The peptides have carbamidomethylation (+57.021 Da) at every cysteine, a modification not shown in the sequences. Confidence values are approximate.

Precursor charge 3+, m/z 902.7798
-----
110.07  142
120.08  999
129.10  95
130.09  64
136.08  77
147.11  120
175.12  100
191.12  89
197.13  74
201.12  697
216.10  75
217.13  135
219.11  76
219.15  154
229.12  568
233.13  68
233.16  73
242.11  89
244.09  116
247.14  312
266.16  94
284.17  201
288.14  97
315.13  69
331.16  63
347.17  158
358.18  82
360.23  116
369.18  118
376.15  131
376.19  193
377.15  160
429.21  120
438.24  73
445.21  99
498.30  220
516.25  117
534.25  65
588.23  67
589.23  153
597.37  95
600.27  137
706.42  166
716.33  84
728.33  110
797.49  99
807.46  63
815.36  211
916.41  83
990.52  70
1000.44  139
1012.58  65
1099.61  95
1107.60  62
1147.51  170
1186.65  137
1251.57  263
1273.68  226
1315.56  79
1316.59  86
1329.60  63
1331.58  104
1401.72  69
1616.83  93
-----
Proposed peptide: DLFSAIDQAESQQSSSSQSLVTIHK
Match probability: 0.99
Backbone bonds with an ion: 14 of 24 | Observed mass: 2705.318 Da
Peak identities:
| m/z | ion |
|---|---|
| 110.07 | imm H |
| 120.08 | imm F |
| 129.10 | y1-H2O |
| 130.09 | y1-NH3 |
| 147.11 | y1 |
| 201.12 | a2 |
| 216.10 | int SQ |
| 229.12 | b2 |
| 244.09 | int DQ |
| 266.16 | y2-H2O |
| 284.17 | y2 |
| 315.13 | int DQA |
| 358.18 | b3-H2O |
| 376.19 | b3 |
| 445.21 | b4-H2O |
| 498.30 | y4 |
| 516.25 | b5-H2O |
| 534.25 | b5 |
| 597.37 | y5 |
| 797.49 | y7 |
| 1012.58 | y9 |
| 1099.61 | y10 |
| 1186.65 | y11 |
| 1273.68 | y12 |
| 1401.72 | y13 |
| 1616.83 | y15 |

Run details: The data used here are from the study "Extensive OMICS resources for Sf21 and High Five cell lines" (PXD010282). Organisms in this study: Spodoptera frugiperda and Trichoplusia ni. Sample conditions: strain: Sf21; material: cells; extract: tryptic peptides, high pH reversed-phase prefractionated; method: MaxQuant Andromeda peak list, HCD FTMS. The enzyme used for digestion was trypsin. These are deconvoluted peaks, so an ion of higher charge, the precursor included, can appear at its 1+ m/z.